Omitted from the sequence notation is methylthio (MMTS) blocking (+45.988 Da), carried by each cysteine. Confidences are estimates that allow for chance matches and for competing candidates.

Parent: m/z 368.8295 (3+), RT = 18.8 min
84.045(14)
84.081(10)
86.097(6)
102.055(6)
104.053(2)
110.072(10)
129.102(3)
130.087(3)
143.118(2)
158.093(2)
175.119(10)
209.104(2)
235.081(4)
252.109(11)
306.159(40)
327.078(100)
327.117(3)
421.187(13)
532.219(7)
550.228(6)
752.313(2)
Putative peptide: TNHTTEDMR, high
Formula: C42H69N15O18S
Calculated monoisotopic mass: 1103.4666 Da
Error: +0.1 ppm
Intensity explained: 43%
Cleavages seen: 4 of 8
Species: Saccharomyces cerevisiae
Neutral mass: 1103.467 Da
Fragment assignments:
m/z 84.045: Imm-E-H2O
m/z 102.055: Imm-E
m/z 104.053: Imm-M
m/z 110.072: Imm-H
m/z 158.093: y1-NH3
m/z 175.119: y1
m/z 306.159: y2
m/z 421.187: y3
m/z 532.219: y4-H2O
m/z 550.228: y4

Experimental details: Biological source: Saccharomyces cerevisiae. Recorded for this sample: material: whole cell lysate, affinity pulldown eluate; medium: YPD; time: mid-exponential phase. Proteolytic enzyme: trypsin. MS used: Q Exactive.